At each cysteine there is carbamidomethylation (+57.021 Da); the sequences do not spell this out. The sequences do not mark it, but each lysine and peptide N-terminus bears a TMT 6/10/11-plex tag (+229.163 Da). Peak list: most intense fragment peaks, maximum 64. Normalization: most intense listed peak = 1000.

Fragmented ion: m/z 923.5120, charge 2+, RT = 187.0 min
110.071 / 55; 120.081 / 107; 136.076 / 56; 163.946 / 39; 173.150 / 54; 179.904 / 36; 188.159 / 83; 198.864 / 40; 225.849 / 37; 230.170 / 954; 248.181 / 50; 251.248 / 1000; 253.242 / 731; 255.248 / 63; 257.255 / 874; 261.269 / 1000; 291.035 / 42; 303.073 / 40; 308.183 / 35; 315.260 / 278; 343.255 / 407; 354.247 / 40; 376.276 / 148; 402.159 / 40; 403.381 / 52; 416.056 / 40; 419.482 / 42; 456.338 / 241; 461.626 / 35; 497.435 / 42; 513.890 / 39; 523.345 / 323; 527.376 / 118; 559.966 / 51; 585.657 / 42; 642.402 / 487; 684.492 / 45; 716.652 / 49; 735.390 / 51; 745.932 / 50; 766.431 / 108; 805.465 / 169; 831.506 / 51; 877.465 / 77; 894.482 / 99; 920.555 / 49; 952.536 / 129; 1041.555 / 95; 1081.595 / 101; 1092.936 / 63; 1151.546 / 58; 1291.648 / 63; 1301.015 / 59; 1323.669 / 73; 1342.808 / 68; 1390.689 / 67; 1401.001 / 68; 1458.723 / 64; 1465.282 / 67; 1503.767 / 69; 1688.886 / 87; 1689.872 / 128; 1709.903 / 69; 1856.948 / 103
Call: ILADYFQQDFK (near certain)
Mods: only the fixed ones
Molecular formula: C82[13C]8H134N16[15N]2O23
Mass error: +0.9 ppm
Intensity explained: 40%
Bonds covered: 9 of 10
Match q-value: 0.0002
Precursor neutral mass: 1845.009 Da
Peak identities:
230.170 cleaved tag
642.402 b4
343.255 b1
523.345 y2
315.260 a1
456.338 b2
805.465 b5
376.276 y1
952.536 b6
527.376 b3
766.431 y4
120.081 F immonium
894.482 y5
1041.555 y6
877.465 y5-NH3
1323.669 b9
1503.767 y10
1390.689 y9
136.076 Y immonium

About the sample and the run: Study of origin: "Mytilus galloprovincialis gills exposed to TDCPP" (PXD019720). Sample: Mytilus galloprovincialis. The sample: run type: fraction series; material: gills; mixed conditions: control, solvent control (acetone) and TDCPP 10 µg/L at 7 and 28 days; extract: high pH reversed-phase peptide fraction; fraction: fraction 6. Digestion enzyme: trypsin. MS instrument: LTQ Orbitrap Elite.